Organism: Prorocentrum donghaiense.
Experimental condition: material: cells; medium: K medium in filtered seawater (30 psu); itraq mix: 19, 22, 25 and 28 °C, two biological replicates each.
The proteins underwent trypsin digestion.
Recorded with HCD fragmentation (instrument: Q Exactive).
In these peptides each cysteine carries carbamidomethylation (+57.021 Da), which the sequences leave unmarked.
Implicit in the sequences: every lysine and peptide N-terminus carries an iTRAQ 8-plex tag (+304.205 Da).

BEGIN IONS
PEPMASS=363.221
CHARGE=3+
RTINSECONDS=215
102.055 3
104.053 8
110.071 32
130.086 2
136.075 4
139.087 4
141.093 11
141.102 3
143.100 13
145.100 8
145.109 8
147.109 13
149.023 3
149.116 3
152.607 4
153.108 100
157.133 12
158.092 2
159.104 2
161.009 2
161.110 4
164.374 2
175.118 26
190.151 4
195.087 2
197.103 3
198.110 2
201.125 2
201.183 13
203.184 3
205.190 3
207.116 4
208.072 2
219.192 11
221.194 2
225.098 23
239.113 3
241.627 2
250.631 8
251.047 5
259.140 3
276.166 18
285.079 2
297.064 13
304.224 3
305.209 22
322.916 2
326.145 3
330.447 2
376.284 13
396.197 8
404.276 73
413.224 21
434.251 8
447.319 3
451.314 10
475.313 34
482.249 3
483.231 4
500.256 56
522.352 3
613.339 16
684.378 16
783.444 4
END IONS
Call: VALSHTR
How sure: very high
Close rivals: n/a
PTMs: only the fixed ones
Chemical formula: C40[13C]7H82N15[15N]O13
Explained intensity: 54%
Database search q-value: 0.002
Precursor neutral mass: 1086.641 Da
Assigned peaks: 110.071: H immonium, 158.092: y1-17, 175.118: y1, 197.103: int(SH-28), 198.110: y3-18(2+), 201.125: int(LS), 207.116: y3(2+), 225.098: int(SH), 239.113: int(HT), 241.627: y4-18(2+), 250.631: y4(2+), 259.140: y2-17, 276.166: y2, 326.145: int(SHT), 376.284: a1, 396.197: y3-17, 404.276: b1, 413.224: y3, 447.319: a2, 475.313: b2, 482.249: y4-18, 483.231: y4-17, 500.256: y4, 613.339: y5, 684.378: y6